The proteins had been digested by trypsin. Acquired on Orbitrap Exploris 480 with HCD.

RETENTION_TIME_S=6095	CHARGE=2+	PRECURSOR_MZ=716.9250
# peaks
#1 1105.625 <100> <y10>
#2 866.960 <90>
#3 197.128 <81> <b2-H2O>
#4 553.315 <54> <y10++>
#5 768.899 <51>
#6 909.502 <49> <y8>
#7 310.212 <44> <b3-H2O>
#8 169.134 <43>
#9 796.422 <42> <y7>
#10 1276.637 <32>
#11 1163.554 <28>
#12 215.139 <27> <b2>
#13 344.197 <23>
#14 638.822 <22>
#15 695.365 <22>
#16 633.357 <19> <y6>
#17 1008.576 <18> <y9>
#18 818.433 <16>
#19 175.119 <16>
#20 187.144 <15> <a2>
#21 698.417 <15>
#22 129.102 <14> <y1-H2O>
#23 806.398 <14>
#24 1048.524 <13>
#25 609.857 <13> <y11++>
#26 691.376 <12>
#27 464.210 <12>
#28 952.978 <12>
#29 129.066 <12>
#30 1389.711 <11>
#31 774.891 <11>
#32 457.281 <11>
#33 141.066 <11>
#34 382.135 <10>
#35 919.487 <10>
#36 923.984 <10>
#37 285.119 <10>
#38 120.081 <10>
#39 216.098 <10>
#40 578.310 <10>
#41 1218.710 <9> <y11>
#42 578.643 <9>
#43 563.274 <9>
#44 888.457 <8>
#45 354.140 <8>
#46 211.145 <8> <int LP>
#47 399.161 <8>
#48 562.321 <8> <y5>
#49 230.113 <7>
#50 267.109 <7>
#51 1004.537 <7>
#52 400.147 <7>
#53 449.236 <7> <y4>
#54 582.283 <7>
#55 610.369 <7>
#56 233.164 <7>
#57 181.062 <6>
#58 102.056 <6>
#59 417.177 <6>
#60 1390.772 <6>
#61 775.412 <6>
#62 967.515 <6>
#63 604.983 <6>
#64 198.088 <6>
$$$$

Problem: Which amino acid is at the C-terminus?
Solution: K, lysine.

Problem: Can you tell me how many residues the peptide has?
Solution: It has 13 residues.

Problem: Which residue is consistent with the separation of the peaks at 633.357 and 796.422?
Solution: The peaks are 163.065 apart, matching tyrosine (Y) with residue mass 163.063.

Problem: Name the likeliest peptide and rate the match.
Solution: LTLPVLYALNSTK
Posterior probability: 99%
Likely also present: AGSSNPVFILDEIDKVSSDR [z=3] - 129.066 (b2), 175.119 (y1), 216.098 (b3), 464.210 (y4), 691.376 (y6), 806.398 (y7), 919.487 (y8), 1048.524 (y9), 1163.554 (y10), 1276.637 (y11)